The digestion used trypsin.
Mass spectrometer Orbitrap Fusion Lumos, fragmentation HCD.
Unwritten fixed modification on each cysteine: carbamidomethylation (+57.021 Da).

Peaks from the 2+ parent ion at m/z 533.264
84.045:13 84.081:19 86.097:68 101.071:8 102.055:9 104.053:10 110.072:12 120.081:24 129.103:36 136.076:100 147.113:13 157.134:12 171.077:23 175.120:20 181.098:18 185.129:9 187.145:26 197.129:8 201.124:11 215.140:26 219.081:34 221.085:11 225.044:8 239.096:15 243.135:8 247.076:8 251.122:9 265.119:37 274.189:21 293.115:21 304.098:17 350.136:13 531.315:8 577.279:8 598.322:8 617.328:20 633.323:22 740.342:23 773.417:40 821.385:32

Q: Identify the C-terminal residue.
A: It is arginine (R).

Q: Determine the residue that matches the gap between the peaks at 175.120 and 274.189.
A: gap=99.069; residue=valine (V); residue mass=99.068

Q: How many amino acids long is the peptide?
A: Its length is 9 residues.

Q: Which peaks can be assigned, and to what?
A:
y1: 175.12
y2: 274.19
y5: 617.33
y7: 773.42
b2: 293.12
b3: 350.14
y4-NH3 2+: 251.12
a2: 265.12
E-H2O immonium: 84.05
E immonium: 102.06
Y immonium: 136.08

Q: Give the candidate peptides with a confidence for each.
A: YEGVVEDVR
Match confidence: near certain
Next best: none in contention

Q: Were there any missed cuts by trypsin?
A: Count: 0.

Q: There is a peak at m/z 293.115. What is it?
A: The peak at m/z 293.115 is assigned to b2, which represents the first 2 residues (YE), charge 1+.